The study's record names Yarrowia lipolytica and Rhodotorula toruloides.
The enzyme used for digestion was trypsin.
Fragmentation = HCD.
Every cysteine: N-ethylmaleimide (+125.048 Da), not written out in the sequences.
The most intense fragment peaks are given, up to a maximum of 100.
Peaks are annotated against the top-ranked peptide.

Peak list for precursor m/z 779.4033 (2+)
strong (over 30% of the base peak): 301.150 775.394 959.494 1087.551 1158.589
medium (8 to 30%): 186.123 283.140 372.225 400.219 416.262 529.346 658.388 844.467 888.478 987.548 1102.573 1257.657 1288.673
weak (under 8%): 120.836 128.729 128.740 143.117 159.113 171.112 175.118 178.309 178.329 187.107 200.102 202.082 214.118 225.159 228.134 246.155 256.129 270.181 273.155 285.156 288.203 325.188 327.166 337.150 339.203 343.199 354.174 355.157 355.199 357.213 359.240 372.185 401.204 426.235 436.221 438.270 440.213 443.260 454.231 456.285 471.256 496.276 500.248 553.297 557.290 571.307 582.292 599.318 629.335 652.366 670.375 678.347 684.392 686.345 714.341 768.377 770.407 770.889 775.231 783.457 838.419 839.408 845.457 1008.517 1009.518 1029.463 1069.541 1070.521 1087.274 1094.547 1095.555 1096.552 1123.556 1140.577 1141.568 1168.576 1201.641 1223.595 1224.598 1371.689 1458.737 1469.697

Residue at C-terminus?
R (arginine).

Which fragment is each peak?
  159.11 a(2)
  175.12 y(1)
  186.12 int(NV-CO)
  187.11 b(2)
  200.10 int(AQ)
  202.08 int(SN)
  214.12 int(NV)
  273.16 a(3)
  283.14 b(3)-H2O
  285.16 int(NVA)
  288.20 y(2)
  301.15 b(3)
  359.24 y(3)
  372.19 int(SNVA)
  372.23 a(4)
  400.22 b(4)
  416.26 y(4)
  443.26 a(5)
  454.23 b(5)-NH3
  471.26 b(5)
  529.35 y(5)
  582.29 b(6)-NH3
  599.32 b(6)
  629.34 y(11)++
  658.39 y(6)
  686.35 a(7)
  714.34 b(7)
  770.89 precursor-NH3++
  844.47 y(7)
  959.49 y(8)
  1029.46 b(9)
  1069.54 y(9)-H2O
  1070.52 y(9)-NH3
  1087.55 y(9)
  1140.58 y(10)-H2O
  1141.57 y(10)-NH3
  1158.59 y(10)
  1257.66 y(11)
  1371.69 y(12)
  1458.74 y(13)

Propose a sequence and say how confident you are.
VSNVAQDWELGALR 0.99
Apparently also in the isolation window: IGVSVDVLPSSEISR, 2+, precursor 779.43. Ions: b(2) 171.11, b(3) 270.18, b(4) 357.21, b(5) 456.29, b(6) 571.31, b(7) 670.38, y(7) 775.39, b(8) 783.46, y(8) 888.48, y(9) 987.55, y(10) 1102.57, y(11) 1201.64, y(12) 1288.67